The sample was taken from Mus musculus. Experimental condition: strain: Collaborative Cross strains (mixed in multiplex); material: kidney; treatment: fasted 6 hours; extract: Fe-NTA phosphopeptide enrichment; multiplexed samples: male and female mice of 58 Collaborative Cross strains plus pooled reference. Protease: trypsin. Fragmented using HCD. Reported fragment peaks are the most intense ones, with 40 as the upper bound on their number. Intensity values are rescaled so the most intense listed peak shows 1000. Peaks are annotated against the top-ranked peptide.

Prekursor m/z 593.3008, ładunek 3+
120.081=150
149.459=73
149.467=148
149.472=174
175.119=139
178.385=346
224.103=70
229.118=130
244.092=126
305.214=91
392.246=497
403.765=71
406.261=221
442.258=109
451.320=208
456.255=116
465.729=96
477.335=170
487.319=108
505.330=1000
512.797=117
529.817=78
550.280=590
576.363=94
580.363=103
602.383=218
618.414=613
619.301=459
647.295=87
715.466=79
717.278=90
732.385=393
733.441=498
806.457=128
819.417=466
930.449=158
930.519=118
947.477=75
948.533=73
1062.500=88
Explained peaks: y1 = 175.119, y4 = 550.280, y5 = 717.278, b1 = 392.246, b2 = 505.330, b3 = 618.414, b4 = 733.441, b6 = 948.533, y5-H3PO4 = 619.301, y6-H3PO4 = 732.385, y7-H3PO4 = 819.417, y8-H3PO4 = 947.477, y9-H3PO4 = 1062.500, b2-H2O = 487.319, b6-H2O = 930.519, a2 = 477.335, int(LD) = 229.118, int(DQ) = 244.092, F immonium = 120.081, whole tag = 305.214
Possible peptides:
#1 [TMTpro]-SILDQSIS[Phospho]PFMR (99%)
Modified residues: a TMTpro tag on the N-terminus and phosphorylation on S8
Theoretical neutral mass: 1776.8806 Da
Intensity explained: 69%
Bond coverage: 8 of 11
Neutral mass: 1776.881 Da
Residues the ladder does not order: Q5-S6, P9-M11